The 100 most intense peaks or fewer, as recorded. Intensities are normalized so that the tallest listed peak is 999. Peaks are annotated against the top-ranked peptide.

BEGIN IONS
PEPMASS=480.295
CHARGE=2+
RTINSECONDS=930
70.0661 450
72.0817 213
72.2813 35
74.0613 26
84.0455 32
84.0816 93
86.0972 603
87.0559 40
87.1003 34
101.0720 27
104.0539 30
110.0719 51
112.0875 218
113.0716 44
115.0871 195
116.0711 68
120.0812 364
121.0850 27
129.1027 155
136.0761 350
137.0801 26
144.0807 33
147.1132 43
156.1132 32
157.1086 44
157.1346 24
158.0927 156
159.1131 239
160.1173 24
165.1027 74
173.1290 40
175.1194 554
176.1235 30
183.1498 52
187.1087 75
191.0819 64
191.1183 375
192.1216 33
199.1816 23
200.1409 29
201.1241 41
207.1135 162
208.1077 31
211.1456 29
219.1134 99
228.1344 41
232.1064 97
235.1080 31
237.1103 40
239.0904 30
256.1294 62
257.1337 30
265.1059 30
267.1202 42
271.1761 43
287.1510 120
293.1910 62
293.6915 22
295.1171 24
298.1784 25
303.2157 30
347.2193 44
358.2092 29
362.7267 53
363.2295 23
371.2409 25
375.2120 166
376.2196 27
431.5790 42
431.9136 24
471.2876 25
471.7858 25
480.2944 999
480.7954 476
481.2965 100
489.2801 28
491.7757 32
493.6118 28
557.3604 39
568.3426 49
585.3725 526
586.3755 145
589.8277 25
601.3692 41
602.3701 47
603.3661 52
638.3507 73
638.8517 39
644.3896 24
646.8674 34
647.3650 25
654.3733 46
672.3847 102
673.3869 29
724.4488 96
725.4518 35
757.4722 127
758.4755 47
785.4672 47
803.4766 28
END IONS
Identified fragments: 175.1194 y1 +R, 585.3725 y5, 293.1910 y5++, 371.2409 y6++ +R, 219.1134 b2 +AF, 375.2120 b3 +R, 672.3847 b6 +PIS, 785.4672 b7 +L, 157.1086 y1-H2O, 158.0927 y1-NH3, 271.1761 y2-NH3, 358.2092 y3-NH3, 568.3426 y5-NH3, 724.4488 y6-NH3, 362.7267 y6-NH3++, 654.3733 b6-H2O, 191.1183 a2, 347.2193 a3, 644.3896 a6, 757.4722 a7, 471.2876 parent-H2O++, 471.7858 parent-NH3++, 480.2944 parent++, 173.1290 int. IS-CO, 183.1498 int. PI-CO, 201.1241 int. IS, 211.1456 int. PI, 298.1784 int. PIS, 70.0661 Imm-P, 86.0972 Imm-L/I, 112.0875 Imm-R-NH3, 120.0812 Imm-F, 87.1003 Imm-L/I isotope, 121.0850 Imm-F isotope, 176.1235 y1 isotope, 192.1216 a2 isotope, 293.6915 y5++ isotope, 363.2295 y6-NH3++ isotope, 480.7954 parent++ isotope, 481.2965 parent++ 2nd isotope, 586.3755 y5 isotope, 673.3869 b6 isotope, 725.4518 y6-NH3 isotope, 758.4755 a7 isotope
Proposed peptides:
  AFRPISLR | 95%
Elemental formula: C44H74N14O10
Monoisotopic mass: 958.5712 Da
Backbone bonds with an ion: 4 of 7
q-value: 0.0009
Organism: Nitrospira moscoviensis
Residues the ladder does not order: A1-F2, P4-S6

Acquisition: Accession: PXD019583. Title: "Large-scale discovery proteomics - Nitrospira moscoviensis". Species of origin: Nitrospira moscoviensis. The sample: strain: M-1; genome: NZ_CP011801.1; material: cells; medium: NOB mineral salts medium with nitrite; setting: membrane bioreactor, steady state; extract: membrane protein fraction (DDM solubilised). Peptides were produced with trypsin as the protease. Instrument = Q Exactive.